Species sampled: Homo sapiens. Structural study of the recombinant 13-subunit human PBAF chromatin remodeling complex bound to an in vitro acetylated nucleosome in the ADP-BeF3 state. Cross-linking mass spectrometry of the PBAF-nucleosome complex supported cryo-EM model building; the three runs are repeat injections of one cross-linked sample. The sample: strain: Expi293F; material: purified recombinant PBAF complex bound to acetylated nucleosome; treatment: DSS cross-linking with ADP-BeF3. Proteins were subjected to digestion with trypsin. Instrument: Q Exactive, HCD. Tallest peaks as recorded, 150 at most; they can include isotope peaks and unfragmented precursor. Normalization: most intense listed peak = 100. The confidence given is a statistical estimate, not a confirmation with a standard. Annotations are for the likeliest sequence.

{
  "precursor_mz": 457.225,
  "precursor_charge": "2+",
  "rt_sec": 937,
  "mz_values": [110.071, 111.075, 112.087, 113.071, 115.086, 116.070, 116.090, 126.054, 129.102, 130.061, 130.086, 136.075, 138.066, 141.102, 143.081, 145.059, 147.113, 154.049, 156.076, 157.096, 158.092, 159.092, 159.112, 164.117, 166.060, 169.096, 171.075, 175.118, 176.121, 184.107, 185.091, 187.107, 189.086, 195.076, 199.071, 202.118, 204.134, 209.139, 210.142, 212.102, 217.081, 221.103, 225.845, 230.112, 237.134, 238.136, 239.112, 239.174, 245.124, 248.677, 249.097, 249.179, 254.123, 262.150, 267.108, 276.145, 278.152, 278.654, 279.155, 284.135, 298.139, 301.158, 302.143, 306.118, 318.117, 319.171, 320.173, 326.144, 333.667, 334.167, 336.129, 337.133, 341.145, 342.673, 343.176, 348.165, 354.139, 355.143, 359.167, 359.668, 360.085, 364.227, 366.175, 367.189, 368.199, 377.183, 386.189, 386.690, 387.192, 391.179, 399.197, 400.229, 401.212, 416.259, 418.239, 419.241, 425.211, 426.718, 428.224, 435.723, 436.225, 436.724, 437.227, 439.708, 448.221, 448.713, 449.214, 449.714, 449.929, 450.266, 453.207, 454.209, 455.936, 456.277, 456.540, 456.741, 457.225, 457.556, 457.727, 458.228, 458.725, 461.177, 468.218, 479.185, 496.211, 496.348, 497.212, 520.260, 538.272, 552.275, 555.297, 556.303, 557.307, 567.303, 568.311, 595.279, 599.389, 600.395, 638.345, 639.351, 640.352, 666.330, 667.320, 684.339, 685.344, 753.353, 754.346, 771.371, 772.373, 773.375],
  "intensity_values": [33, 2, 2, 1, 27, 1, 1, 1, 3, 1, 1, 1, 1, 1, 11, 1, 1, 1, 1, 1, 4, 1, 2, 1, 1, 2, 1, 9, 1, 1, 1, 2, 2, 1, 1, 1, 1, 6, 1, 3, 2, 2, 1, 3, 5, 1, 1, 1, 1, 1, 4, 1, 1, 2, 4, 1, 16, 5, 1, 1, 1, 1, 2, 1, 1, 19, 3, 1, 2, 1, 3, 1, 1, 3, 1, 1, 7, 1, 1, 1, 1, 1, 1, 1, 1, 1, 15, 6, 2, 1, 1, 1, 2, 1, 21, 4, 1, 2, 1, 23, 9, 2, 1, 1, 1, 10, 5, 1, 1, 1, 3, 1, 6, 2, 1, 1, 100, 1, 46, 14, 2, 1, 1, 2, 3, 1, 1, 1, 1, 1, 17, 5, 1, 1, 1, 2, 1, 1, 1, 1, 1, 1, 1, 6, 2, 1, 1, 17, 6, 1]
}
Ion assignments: 175.118 (y1), 262.150 (y2), 319.171 (y3), 418.239 (y4), 555.297 (y5), 278.152 (y5++), 684.339 (y6), 342.673 (y6++), 771.371 (y7), 386.189 (y7++), 143.081 (b1), 230.112 (b2), 496.211 (b4), 595.279 (b5), 158.092 (y1-NH3), 245.124 (y2-NH3), 301.158 (y3-H2O), 302.143 (y3-NH3), 400.229 (y4-H2O), 401.212 (y4-NH3), 538.272 (y5-NH3), 666.330 (y6-H2O), 333.667 (y6-H2O++), 754.346 (y7-NH3), 377.183 (y7-H2O++), 212.102 (b2-H2O), 341.145 (b3-H2O), 115.086 (a1), 202.118 (a2), 468.218 (a4), 448.221 (parent-H2O++), 448.713 (parent-NH3++), 457.225 (parent++), 129.102 (int. VG-CO), 145.059 (int. GS), 157.096 (int. VG), 189.086 (int. SE-CO), 199.071 (int. SE-H2O), 209.139 (int. HV-CO), 217.081 (int. SE), 237.134 (int. HV), 239.112 (int. EH-CO), 249.097 (int. EH-H2O), 267.108 (int. EH), 336.129 (int. SEH-H2O), 348.165 (int. EHV-H2O), 354.139 (int. SEH), 366.175 (int. EHV), 453.207 (int. SEHV), 110.071 (Imm-H), 112.087 (Imm-R-NH3), 111.075 (Imm-H isotope), 116.090 (a1 isotope), 176.121 (y1 isotope), 210.142 (int. HV-CO isotope), 238.136 (int. HV isotope), 278.654 (y5++ isotope), 279.155 (y5++ 2nd isotope), 320.173 (y3 isotope), 334.167 (y6-H2O++ isotope), 337.133 (int. SEH-H2O isotope), 343.176 (y6++ isotope), 355.143 (int. SEH isotope), 386.690 (y7++ isotope), 387.192 (y7++ 2nd isotope), 419.241 (y4 isotope), 449.214 (parent-NH3++ isotope), 449.714 (parent-NH3++ 2nd isotope), 454.209 (int. SEHV isotope), 457.727 (parent++ isotope), 458.228 (parent++ 2nd isotope), 497.212 (b4 isotope), 556.303 (y5 isotope), 557.307 (y5 2nd isotope), 685.344 (y6 isotope), 772.373 (y7 isotope), 773.375 (y7 2nd isotope)
Best hit: [+43.0058]-VSEHVGSR (confidence 90%)
PTMs: carbamylation on the N-terminus; Chemical formula: C36H60N14O14; Monoisotopic mass: 912.4413 Da; Cleavages seen: 7 of 7